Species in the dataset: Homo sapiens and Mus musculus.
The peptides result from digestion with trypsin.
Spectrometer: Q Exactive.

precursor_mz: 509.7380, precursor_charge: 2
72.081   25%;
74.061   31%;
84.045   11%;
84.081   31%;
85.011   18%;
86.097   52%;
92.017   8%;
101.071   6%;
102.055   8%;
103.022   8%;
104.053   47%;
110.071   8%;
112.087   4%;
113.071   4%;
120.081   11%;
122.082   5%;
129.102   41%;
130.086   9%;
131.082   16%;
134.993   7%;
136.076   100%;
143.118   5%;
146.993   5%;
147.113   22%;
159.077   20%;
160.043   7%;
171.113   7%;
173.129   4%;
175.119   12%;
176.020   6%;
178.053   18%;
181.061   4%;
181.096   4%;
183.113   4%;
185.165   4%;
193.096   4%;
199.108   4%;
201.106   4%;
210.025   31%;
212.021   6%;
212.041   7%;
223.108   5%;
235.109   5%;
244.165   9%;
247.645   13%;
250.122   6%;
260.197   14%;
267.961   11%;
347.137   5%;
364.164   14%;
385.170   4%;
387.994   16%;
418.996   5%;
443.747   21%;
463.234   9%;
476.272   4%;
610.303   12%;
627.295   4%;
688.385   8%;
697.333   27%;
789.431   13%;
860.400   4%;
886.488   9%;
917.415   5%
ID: TGYSFVNCK [very high, 99%]
Calculated mass: 1017.4590 Da | Error: +2.4 ppm | Cleavages seen: 8 of 8 | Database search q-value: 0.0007
Fragment assignments:
136.076	imm(Y)
129.102	y1-H2O
74.061	a1
84.081	imm(K-NH3)
697.333	y6
72.081	imm(V)
147.113	y1
159.077	b2
131.082	a2
364.164	y3
610.303	y5
120.081	imm(F)
463.234	y4
130.086	y1-NH3
250.122	y2
347.137	y3-NH3
917.415	y8
860.400	y7